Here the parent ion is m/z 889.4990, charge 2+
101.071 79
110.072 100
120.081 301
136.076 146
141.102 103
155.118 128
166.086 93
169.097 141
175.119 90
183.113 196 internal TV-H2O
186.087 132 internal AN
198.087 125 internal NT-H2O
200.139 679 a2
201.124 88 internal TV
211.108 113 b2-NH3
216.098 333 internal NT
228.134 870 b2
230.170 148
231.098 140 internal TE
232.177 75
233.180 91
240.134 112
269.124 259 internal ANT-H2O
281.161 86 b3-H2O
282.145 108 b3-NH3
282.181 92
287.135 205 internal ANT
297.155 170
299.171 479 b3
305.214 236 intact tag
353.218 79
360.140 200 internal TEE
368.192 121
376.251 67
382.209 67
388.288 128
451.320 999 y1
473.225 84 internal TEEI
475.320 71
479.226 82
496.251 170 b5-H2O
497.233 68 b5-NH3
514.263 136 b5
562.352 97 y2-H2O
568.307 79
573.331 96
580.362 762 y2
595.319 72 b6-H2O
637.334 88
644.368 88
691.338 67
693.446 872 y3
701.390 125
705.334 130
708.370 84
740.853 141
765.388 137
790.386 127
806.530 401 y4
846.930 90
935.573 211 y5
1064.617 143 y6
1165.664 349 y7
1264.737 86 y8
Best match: NLANTVTEEILEK(+304.21) (confident)
Formula: C71[13C]7H133N17[15N]2O27
Theoretical neutral mass: 1776.9794 Da
Precursor error: +2.3 ppm
Intensity explained: 70%
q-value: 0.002
Protein match: Heterogeneous nuclear ribonucleoprotein Q (SYNCRIP, O60506)
Stretches of unproven order: N1-L2, N4-T5

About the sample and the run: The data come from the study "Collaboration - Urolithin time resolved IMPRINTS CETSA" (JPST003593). Species of origin: Homo sapiens. Recorded for this sample: strain: HEK293; material: cells; fraction: 2. Proteolytic enzyme: trypsin. Data were collected with HCD fragmentation on Q Exactive.